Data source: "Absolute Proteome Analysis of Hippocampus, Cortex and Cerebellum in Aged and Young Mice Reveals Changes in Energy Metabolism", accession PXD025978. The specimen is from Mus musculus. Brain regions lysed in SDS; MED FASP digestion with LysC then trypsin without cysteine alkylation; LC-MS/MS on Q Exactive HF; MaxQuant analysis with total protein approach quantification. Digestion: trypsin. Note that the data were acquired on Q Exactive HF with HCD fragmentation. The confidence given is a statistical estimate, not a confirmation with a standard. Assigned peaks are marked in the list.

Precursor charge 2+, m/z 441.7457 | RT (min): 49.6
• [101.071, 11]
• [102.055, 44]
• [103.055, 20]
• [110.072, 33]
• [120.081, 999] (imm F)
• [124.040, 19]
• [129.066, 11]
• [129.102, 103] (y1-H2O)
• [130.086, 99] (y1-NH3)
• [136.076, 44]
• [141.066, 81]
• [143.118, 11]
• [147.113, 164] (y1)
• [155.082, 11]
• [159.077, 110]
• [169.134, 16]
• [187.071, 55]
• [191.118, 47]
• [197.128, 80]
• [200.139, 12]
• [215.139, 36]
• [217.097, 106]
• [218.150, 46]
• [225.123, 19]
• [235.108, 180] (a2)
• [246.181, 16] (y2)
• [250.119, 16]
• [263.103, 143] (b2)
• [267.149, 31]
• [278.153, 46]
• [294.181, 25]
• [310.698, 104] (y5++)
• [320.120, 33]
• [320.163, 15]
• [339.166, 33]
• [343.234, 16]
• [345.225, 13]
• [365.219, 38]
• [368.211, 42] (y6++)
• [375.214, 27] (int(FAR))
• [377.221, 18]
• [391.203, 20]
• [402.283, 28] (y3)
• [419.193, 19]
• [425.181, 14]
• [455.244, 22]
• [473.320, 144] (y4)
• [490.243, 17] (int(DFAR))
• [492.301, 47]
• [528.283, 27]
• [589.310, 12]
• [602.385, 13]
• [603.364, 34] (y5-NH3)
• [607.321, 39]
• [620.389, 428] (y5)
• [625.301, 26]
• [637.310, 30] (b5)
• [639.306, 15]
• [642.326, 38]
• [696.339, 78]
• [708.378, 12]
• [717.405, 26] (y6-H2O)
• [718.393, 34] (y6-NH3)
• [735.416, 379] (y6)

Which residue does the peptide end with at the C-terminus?
Lysine, written K.

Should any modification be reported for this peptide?
None.

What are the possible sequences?
FDFARVK 0.99

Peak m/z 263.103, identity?
m/z: 263.103 | Ion: b2 | Description: the first 2 residues (FD), charge 1+

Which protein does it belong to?
Clathrin coat assembly protein AP180 (Snap91, Q61548), residues 143 to 149.

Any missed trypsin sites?
1 left uncut: after R5.